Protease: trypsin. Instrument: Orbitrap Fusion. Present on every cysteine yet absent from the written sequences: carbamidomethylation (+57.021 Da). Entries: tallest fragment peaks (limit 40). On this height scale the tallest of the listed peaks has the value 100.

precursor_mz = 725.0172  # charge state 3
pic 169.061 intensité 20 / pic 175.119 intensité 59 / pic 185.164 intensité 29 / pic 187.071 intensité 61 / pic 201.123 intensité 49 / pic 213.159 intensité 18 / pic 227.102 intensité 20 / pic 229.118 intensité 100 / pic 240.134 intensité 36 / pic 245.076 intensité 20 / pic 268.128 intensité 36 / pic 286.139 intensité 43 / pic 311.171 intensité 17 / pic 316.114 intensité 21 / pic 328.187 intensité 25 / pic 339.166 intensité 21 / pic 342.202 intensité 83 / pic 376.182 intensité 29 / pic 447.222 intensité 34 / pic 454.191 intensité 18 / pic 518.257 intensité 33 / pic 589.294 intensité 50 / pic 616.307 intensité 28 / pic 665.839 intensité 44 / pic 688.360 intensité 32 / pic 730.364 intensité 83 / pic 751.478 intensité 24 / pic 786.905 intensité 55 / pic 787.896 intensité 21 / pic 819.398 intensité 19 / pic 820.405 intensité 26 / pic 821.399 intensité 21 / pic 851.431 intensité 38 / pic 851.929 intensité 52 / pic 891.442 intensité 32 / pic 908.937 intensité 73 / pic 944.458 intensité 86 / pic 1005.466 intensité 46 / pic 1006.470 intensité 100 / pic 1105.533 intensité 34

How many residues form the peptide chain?
A total of 19 residues.

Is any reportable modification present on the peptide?
No, none.

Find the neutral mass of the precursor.
The expression (m/z − 1.00728) × 3 evaluates to 2172.030 Da.

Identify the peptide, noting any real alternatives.
EGVADEIEVMVSEPERLDR (confidence 99%)

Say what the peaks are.
  169.061 b2-H2O
  175.119 y1
  187.071 b2
  201.123 EV-CO internal
  227.102 EP internal
  229.118 EV internal
  245.076 DE internal
  268.128 b3-H2O
  286.139 b3
  316.114 ADE internal
  339.166 b4-H2O
  342.202 IEV internal
  454.191 b5-H2O
  616.307 y10^2+
  665.839 y11^2+
  730.364 y12^2+
  786.905 y13^2+
  851.431 y14^2+
  851.929 y14^2+ iso1
  908.937 y15^2+
  944.458 y16^2+

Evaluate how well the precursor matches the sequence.
Against the calculated m/z of 725.0196, the error is -3.3 ppm.

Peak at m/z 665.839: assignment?
m/z 665.839: y11^2+, the last 11 residues (VMVSEPERLDR), charge 2+.